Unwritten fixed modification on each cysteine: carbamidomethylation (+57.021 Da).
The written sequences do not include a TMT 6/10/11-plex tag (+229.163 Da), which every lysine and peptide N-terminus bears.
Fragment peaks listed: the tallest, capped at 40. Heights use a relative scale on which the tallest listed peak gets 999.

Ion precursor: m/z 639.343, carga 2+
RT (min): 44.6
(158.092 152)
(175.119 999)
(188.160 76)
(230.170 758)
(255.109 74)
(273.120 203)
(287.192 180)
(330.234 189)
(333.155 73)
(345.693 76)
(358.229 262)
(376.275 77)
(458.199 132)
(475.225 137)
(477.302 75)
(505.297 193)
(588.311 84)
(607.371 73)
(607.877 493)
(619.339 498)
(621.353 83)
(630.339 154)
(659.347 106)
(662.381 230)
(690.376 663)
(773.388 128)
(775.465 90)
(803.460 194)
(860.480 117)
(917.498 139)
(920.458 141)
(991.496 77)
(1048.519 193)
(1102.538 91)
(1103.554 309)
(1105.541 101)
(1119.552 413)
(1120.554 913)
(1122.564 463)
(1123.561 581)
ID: GAFNALGGADR
Match confidence: 99%
Modified residues: only the fixed ones; Elemental formula: C52[13C]4H89N16[15N]O17; Monoisotopic mass: 1276.6727 Da; Matched intensity: 60%; Observed mass: 1276.671 Da; Specificity: one end was not made by the enzyme
Interpreted peaks: 175.119 -> y1 | 230.170 -> whole tag | 690.376 -> b5 | 619.339 -> b4 | 358.229 -> b2 | 662.381 -> a5 | 273.120 -> y2-17 | 803.460 -> b6 | 505.297 -> b3 | 330.234 -> a2 | 287.192 -> b1 | 630.339 -> prec-18^2+ | 158.092 -> y1-17 | 920.458 -> y9 | 917.498 -> b8 | 475.225 -> y5 | 458.199 -> y5-17 | 773.388 -> y8 | 860.480 -> b7 | 659.347 -> y7 | 775.465 -> a6 | 588.311 -> y6 | 991.496 -> y10 | 477.302 -> a3 | 333.155 -> int(AFN)

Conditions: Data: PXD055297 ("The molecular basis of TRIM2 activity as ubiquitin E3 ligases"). The study covers Homo sapiens and Mus musculus. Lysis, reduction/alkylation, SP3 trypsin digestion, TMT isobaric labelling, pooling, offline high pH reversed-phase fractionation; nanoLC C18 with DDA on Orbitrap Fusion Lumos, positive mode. Experimental condition: method: TMT isobaric labelling, high pH reversed-phase fractionation, nanoLC-MS/MS DDA; fraction: fraction 11. The proteins had been digested by trypsin. Note that fragmentation was by HCD.